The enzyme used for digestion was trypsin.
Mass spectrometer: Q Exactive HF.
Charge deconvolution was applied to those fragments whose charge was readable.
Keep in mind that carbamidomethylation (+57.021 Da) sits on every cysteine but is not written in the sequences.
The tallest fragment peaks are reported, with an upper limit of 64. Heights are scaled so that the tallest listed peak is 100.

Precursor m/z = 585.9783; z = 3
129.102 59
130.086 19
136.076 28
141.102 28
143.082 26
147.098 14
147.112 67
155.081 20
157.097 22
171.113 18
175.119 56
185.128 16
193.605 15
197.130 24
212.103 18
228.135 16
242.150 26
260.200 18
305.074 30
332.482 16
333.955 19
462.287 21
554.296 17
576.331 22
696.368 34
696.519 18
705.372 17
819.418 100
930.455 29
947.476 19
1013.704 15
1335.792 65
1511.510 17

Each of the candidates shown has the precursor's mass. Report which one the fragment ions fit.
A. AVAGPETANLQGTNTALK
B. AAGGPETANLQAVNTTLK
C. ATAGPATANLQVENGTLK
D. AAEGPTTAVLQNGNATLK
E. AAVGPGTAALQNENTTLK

E
b and y ions matched to peaks: 4 for A, 5 for B, 2 for C, 3 for D and 11 for E.

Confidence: 99%
Peak labels: 129.102 (y1-H2O+), 130.086 (y1-NH3+), 143.082 (b2+), 147.112 (y1+), 155.081 (internal GP), 157.097 (internal VG), 171.113 (internal AV), 185.128 (internal AL), 212.103 (internal GPG), 228.135 (internal AVG), 242.150 (b3+), 260.200 (y2+), 462.287 (y4+), 554.296 (b7+), 576.331 (y5+), 696.368 (b9+), 705.372 (y6+), 819.418 (y7+), 930.455 (y8-NH3+), 947.476 (y8+)